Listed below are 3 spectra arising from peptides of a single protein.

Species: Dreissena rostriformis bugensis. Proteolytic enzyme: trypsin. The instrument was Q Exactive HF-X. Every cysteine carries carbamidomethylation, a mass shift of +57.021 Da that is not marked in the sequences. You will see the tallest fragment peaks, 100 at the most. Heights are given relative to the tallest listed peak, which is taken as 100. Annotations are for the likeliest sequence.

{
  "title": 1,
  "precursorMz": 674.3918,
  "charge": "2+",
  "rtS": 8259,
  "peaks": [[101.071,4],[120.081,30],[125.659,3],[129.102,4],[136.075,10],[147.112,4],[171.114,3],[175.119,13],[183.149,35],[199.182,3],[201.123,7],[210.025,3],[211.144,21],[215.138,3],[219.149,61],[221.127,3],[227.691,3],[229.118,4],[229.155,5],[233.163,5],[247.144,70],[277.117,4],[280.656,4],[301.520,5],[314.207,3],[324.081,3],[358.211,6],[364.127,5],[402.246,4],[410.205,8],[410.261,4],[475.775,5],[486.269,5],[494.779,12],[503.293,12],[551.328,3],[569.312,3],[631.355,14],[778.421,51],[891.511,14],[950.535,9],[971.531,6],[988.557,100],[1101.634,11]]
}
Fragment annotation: 175.119 -> y1, 402.246 -> y3, 503.293 -> y4, 631.355 -> y5, 778.421 -> y6, 891.511 -> y7, 988.557 -> y8, 494.779 -> y8(2+), 1101.634 -> y9, 551.328 -> y9(2+), 247.144 -> b2, 486.269 -> y4-NH3, 971.531 -> y8-NH3, 219.149 -> a2, 183.149 -> internal-LP-CO, 211.144 -> internal-LP, 215.138 -> internal-TI, 358.211 -> internal-FLP, 101.071 -> imm(Q), 120.081 -> imm(F)
Sequence: VFLPIFQTINR - secure, 99%

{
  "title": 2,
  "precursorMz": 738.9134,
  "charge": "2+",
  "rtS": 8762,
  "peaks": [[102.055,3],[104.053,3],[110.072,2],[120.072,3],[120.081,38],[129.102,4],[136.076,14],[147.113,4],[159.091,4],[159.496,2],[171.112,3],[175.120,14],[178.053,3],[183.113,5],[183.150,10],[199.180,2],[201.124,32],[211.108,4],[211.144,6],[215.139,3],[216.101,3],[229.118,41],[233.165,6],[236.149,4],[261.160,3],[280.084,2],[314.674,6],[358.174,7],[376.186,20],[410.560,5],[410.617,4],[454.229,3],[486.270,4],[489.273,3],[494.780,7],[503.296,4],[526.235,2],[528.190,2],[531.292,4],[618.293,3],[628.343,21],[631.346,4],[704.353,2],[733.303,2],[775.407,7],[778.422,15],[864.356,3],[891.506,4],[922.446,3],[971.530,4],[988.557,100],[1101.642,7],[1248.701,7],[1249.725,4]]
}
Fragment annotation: 175.120 -> y1, 503.296 -> y4, 631.346 -> y5, 778.422 -> y6, 891.506 -> y7, 988.557 -> y8, 494.780 -> y8(2+), 1101.642 -> y9, 1248.701 -> y10, 229.118 -> b2, 376.186 -> b3, 489.273 -> b4, 486.270 -> y4-NH3, 971.530 -> y8-NH3, 211.108 -> b2-H2O, 358.174 -> b3-H2O, 102.055 -> a1, 201.124 -> a2, 183.150 -> internal-LP-CO, 211.144 -> internal-LP, 215.139 -> internal-TI, 233.165 -> internal-FL-CO, 261.160 -> internal-FL, 120.081 -> imm(F)
Sequence: EVFLPIFQTINR - secure, 99%

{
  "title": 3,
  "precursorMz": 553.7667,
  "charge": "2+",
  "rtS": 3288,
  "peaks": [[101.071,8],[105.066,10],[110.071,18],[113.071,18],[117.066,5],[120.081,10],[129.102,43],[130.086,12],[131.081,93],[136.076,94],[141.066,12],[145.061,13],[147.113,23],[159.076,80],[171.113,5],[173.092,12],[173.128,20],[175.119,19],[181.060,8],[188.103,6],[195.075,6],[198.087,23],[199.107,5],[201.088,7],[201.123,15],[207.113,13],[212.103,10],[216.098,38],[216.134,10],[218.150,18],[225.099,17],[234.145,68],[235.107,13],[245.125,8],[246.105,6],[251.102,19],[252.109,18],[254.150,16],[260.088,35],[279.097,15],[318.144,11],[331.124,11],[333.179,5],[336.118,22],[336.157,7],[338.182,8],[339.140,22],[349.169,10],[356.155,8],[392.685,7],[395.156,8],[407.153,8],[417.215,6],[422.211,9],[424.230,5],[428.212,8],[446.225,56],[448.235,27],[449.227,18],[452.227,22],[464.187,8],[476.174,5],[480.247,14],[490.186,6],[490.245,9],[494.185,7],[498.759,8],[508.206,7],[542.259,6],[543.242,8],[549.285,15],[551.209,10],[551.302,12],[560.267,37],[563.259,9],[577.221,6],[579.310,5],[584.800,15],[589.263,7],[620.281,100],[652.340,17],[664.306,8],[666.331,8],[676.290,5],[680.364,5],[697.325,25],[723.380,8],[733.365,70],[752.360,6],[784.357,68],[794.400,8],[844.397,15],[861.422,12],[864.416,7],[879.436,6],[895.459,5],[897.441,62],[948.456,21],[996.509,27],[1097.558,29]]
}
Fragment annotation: 175.119 -> y1, 448.235 -> y3, 563.259 -> y4, 620.281 -> y5, 733.365 -> y6, 861.422 -> y7, 948.456 -> y8, 159.076 -> b2, 246.105 -> b3, 844.397 -> y7-NH3, 422.211 -> y7-H2O(2+), 141.066 -> b2-H2O, 356.155 -> b4-H2O, 131.081 -> a2, 101.071 -> imm(Q)
Sequence: SASQLGDCLR - secure, 99%

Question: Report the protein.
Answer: EF-hand domain-containing protein (DPMN_078217, A0A9D4BQB1, Dreissena polymorpha).

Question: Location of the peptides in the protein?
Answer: SASQLGDCLR (28-37), EVFLPIFQTINR (64-75), VFLPIFQTINR (65-75).

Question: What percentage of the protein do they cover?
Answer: Covered: 22 of 147 residues = 15%.